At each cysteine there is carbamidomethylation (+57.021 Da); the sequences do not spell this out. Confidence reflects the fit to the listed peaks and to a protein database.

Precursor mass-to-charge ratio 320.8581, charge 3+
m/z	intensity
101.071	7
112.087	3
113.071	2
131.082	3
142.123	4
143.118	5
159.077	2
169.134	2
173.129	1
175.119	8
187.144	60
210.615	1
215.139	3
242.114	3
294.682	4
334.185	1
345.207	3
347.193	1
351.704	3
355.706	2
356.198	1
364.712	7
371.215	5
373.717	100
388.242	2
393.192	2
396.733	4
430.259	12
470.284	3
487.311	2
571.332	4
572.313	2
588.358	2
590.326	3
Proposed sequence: TIGTTVGRR (confidence 99%)
Calculated mass: 959.5512 Da | Mass error: +1.3 ppm | Bonds covered: 7 of 8 | Protein match: Fos-related antigen 2 (FOSL2, P15408) | Observed mass: 959.552 Da | Order not fixed by the main ion series: G7-R8
Peak identities: y1 = 175.119; y3 = 388.242; y4 = 487.311; y5 = 588.358; y5(2+) = 294.682; y6(2+) = 345.207; y7(2+) = 373.717; y8(2+) = 430.259; b2 = 215.139; y3-NH3 = 371.215; y4-NH3 = 470.284; y5-NH3 = 571.332; y7-H2O(2+) = 364.712; a2 = 187.144; internal-GT-CO = 131.082; internal-GT = 159.077; Imm-R-NH3 = 112.087

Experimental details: Species: Homo sapiens. The sample: strain: U2OS; material: cells; method: Q Exactive HF; fraction: F6. Digested with trypsin. The experiment used HCD for fragmentation.